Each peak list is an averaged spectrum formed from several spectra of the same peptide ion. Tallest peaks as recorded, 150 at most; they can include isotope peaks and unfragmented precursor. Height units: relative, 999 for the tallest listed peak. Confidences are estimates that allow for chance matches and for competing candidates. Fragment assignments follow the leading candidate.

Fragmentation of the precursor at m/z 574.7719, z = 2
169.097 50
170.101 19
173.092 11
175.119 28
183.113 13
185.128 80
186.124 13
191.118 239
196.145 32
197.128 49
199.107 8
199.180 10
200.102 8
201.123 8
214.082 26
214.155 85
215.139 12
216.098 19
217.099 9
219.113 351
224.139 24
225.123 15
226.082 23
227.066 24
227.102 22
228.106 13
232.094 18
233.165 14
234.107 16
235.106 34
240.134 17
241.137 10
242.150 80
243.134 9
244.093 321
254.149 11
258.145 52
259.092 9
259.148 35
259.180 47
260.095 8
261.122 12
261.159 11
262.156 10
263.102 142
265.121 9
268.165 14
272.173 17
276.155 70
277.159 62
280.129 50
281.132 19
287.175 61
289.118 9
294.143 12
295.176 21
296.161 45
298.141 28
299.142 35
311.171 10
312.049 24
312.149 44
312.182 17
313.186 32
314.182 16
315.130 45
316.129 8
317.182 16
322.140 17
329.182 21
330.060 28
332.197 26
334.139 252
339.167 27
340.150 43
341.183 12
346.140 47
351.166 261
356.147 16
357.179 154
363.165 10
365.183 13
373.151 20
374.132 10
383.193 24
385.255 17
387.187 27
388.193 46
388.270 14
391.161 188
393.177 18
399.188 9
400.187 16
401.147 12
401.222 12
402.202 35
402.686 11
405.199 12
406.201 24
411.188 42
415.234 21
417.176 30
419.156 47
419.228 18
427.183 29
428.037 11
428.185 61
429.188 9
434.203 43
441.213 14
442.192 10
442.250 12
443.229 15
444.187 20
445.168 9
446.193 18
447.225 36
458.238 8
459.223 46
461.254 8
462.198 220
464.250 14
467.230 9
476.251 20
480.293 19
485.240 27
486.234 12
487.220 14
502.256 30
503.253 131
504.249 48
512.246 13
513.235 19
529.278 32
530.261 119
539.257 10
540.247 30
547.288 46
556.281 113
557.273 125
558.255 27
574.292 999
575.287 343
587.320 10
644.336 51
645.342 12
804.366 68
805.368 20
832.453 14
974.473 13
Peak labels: 175.119: y(1) | 272.173: y(2) | 385.255: y(3) | 587.320: y(5) | 644.336: y(6) | 804.366: y(7) | 402.686: y(7)++ | 974.473: y(9) | 232.094: b(3) | 214.082: b(3)-H2O | 645.342: y(6) isotope | 805.368: y(7) isotope
Proposed sequence: SSGLC[Carbamidomethyl]GSDLPR (good)
Modified residues: carbamidomethylation on C5
Chemical formula: C45H77N15O18S
Calculated mass: 1147.5292 Da
Explained intensity: 4%
From protein: Galactitol 1-phosphate 5-dehydrogenase (gatD, P0A9S3)

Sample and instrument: The biological material was derived from Escherichia coli. MS2 fragmentation method: HCD.